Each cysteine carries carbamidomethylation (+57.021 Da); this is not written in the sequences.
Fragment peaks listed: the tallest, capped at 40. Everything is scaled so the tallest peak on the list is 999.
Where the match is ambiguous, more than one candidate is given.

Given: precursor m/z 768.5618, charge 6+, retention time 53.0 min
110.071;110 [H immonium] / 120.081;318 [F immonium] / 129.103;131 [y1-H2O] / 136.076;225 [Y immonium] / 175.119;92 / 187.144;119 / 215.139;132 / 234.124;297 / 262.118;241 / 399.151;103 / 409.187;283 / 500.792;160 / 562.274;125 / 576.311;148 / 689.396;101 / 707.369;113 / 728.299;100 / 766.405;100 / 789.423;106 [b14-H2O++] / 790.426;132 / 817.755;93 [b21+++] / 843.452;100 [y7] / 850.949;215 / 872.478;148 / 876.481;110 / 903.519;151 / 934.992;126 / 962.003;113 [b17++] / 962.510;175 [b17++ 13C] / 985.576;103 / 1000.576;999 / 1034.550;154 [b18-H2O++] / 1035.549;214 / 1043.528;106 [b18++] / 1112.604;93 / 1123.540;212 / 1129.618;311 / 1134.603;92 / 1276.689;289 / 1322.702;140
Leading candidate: RLSGILECGRPQEVLVDYHIDPADAKPDQEITFSYYLIGK [60%]
Precursor neutral mass: 4605.327 Da

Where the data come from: In terms of species, the sample is from Bos taurus. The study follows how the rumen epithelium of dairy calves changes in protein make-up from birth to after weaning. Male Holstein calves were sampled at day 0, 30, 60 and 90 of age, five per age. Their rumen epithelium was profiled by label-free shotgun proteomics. Proteins were proteolysed with trypsin. Fragmentation by HCD; spectra measured on Q Exactive HF.